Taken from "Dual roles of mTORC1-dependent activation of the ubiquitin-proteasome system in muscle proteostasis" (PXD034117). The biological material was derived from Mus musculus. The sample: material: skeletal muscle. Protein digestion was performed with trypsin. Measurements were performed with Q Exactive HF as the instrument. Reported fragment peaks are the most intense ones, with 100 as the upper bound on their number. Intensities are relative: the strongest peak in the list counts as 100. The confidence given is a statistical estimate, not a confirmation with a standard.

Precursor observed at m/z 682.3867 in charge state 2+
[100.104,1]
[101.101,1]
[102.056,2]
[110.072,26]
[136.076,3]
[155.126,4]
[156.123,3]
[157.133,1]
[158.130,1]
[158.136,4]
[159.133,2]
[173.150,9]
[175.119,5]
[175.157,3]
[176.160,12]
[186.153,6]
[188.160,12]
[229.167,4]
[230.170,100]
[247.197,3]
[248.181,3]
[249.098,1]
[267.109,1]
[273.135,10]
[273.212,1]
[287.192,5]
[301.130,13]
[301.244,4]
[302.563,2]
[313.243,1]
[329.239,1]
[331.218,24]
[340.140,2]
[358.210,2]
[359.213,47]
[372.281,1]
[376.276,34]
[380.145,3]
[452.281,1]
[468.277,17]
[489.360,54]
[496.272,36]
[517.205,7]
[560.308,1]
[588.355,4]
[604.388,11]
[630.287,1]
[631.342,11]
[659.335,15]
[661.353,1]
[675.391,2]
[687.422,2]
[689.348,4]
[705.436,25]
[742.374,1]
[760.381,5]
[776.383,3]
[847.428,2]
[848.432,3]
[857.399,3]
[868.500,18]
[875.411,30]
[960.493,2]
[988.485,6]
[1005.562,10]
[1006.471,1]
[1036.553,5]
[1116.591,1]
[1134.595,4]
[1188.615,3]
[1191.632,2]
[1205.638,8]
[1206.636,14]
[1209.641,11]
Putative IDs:
  (+229.16)-EHYTDLK(+229.16) (very high, 99%)
Mods: a TMT 6/10/11-plex tag on the N-terminus and a TMT 6/10/11-plex tag on K7 | Theoretical neutral mass: 1362.7549 Da | Precursor error: +2.9 ppm | Backbone bonds with an ion: 6 of 6 | Measured neutral mass: 1362.759 Da | Stretches of unproven order: none
Annotated peaks: 376.276 y1; 489.360 y2; 604.388 y3; 705.436 y4; 868.500 y5; 1005.562 y6; 359.213 b1; 496.272 b2; 659.335 b3; 760.381 b4; 875.411 b5; 687.422 y4-H2O; 742.374 b4-H2O; 857.399 b5-H2O; 331.218 a1; 468.277 a2; 631.342 a3; 273.135 internal-HY-CO; 301.130 internal-HY; 380.145 internal-YTD; 517.205 internal-HYTD; 102.056 imm. E; 110.072 imm. H; 136.076 imm. Y; 230.170 tag ion